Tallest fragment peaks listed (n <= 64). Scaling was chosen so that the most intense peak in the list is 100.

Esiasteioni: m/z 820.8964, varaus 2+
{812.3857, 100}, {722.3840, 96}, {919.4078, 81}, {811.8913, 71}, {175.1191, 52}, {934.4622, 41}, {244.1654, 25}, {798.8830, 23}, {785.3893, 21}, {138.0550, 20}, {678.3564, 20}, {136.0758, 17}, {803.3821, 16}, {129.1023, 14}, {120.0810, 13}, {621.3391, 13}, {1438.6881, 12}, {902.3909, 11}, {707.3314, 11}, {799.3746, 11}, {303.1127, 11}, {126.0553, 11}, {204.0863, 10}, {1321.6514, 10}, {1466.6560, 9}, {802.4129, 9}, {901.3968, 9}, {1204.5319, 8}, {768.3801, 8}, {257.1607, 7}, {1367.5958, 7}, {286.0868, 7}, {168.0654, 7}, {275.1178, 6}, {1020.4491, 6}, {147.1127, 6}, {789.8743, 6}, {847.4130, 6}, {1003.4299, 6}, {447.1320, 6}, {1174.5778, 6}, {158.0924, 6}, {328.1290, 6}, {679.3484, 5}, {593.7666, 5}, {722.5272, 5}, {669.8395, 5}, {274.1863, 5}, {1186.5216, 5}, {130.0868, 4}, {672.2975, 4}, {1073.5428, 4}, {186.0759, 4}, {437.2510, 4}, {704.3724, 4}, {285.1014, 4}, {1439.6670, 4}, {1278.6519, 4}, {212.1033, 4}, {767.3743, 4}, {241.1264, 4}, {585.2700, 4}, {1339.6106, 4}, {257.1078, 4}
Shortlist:
1) QC[+71.0371]FTRPDTPSYVR: 75%
2) something else: 25%
Observed mass: 1639.778 Da
Ions assigned:
| m/z | ion |
|---|---|
| 120.0810 | immonium F |
| 136.0758 | immonium Y |
| 158.0924 | y1-NH3 |
| 175.1191 | y1 |
| 257.1607 | y2-NH3 |
| 274.1863 | y2 |
| 275.1178 | a2 |
| 285.1014 | b2-H2O |
| 286.0868 | b2-NH3 |
| 303.1127 | b2 |
| 437.2510 | y3 |
| 593.7666 | b10-H2O^2 |
| 621.3391 | y5 |
| 669.8395 | y11^2 |
| 704.3724 | y6-H2O |
| 707.3314 | b5 |
| 722.3840 | y6 |
| 811.8913 | prec-H2O^2 |
| 812.3857 | prec-NH3^2 |
| 901.3968 | b7-H2O |
| 902.3909 | b7-NH3 |
| 919.4078 | b7 |
| 934.4622 | y8 |
| 1003.4299 | b8-NH3 |
| 1020.4491 | b8 |
| 1073.5428 | y9-NH3 |
| 1174.5778 | y10-NH3 |
| 1186.5216 | b10-H2O |
| 1204.5319 | b10 |
| 1321.6514 | y11-NH3 |
| 1339.6106 | a11 |
| 1367.5958 | b11 |
| 1466.6560 | b12 |

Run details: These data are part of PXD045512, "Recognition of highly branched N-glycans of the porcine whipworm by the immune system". Sample organism: Trichuris suis. The study characterises N-glycans of the porcine whipworm Trichuris suis and tests their recognition by lectins, C-reactive protein and infected pig sera using a natural glycan microarray. The deposited LC-MS/MS run is a proteomic identification of a selected SDS-PAGE gel band from worm material. The sample was digested using trypsin. The measurements were made on Q Exactive.